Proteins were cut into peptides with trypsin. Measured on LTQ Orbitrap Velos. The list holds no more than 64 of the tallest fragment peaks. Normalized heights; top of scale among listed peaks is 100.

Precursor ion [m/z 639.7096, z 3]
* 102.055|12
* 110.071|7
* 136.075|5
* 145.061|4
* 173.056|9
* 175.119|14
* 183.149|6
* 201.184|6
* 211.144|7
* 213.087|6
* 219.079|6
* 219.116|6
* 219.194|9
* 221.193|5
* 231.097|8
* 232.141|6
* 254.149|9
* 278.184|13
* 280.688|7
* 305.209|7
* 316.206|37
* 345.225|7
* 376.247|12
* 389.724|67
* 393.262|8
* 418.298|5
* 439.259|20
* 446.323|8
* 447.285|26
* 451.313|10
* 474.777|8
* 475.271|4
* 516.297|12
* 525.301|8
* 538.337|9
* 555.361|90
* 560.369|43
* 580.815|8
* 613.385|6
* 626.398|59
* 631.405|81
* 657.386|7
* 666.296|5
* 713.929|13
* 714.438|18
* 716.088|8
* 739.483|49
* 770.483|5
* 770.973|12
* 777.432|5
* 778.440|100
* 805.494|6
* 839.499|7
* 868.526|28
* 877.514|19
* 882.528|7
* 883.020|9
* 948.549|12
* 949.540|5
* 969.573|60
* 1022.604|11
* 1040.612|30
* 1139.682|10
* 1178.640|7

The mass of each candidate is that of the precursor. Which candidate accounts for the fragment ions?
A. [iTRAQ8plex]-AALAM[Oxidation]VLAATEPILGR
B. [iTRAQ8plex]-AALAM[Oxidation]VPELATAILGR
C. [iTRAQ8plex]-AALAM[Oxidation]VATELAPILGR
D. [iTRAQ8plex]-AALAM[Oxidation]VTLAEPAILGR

Answer: C ([iTRAQ8plex]-AALAM[Oxidation]VATELAPILGR).

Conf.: very strong, 99%
Interpreted peaks: 102.055 imm. E; 175.119 y1; 183.149 int. PI-CO; 211.144 int. PI; 213.087 int. TE-H2O; 219.079 int. AM[Oxidation]; 231.097 int. TE; 232.141 y2; 278.184 y5 2+; 345.225 y3; 376.247 b1; 447.285 b2; 538.337 y5-NH3; 555.361 y5; 560.369 b3; 626.398 y6; 631.405 b4; 739.483 y7; 778.440 b5; 868.526 y8; 877.514 b6; 948.549 b7; 969.573 y9; 1022.604 y10-H2O; 1040.612 y10; 1139.682 y11; 1178.640 b9